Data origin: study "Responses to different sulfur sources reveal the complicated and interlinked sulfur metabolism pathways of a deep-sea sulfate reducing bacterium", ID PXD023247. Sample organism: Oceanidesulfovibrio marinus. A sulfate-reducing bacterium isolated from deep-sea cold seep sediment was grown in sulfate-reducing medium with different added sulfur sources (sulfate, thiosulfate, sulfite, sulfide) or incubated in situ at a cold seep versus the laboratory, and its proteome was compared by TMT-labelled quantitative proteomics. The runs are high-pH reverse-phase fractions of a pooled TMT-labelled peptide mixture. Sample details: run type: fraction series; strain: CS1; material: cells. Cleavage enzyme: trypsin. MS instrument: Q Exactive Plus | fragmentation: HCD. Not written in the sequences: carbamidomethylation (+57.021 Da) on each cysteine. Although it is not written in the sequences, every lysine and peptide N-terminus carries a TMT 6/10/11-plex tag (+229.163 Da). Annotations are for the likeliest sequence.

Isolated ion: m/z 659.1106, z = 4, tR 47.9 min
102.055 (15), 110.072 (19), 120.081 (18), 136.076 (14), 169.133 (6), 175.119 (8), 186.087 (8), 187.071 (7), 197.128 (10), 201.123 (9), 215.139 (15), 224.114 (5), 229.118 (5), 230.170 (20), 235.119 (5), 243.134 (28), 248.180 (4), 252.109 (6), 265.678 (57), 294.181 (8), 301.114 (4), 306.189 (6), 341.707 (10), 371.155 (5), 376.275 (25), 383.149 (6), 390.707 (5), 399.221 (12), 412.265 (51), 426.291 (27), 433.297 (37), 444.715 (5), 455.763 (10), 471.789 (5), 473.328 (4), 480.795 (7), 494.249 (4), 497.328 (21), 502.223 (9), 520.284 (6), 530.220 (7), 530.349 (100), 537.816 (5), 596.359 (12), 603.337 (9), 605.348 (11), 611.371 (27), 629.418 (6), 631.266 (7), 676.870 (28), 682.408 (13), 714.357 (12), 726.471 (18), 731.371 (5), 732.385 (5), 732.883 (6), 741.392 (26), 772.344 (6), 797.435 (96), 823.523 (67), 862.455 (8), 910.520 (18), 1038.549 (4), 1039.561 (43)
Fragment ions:
y1	376.275
y2	433.297
y3	530.349
y3(2+)	265.678
y4	629.418
y5	726.471
y6	823.523
y6(2+)	412.265
y7(2+)	480.795
y8(2+)	537.816
y9(2+)	603.337
y10(2+)	676.870
y11(2+)	741.392
y13(2+)	862.455
b2	426.291
b3	497.328
b4	611.371
b5	682.408
b6	797.435
b7	910.520
b8	1039.561
y11-H2O(2+)	732.385
y11-NH3(2+)	732.883
internal PV-CO	169.133
internal AN	186.087
internal AD	187.071
internal PV	197.128
internal DL-CO	201.123
internal LE-CO	215.139
internal NH-CO	224.114
internal DL	229.118
internal HP	235.119
internal LE	243.134
internal NH	252.109
internal PPV	294.181
internal NAD	301.114
internal MNH	383.149
internal FMNH	530.220
immonium E	102.055
immonium H	110.072
immonium F	120.081
intact tag	230.170
First choice: PVANADLEIEFMNHPPVPGK
Probability: 99%
Mods: only the fixed ones; Elemental formula: C114[13C]8H191N27[15N]2O33S; Mass error: +1.7 ppm; Explained intensity: 85%; Cleavages seen: 18 of 19; Protein: DUF4198 domain-containing protein (DQK91_18590, A0A6P1ZCS2); Species: Oceanidesulfovibrio marinus; Observed mass: 2632.413 Da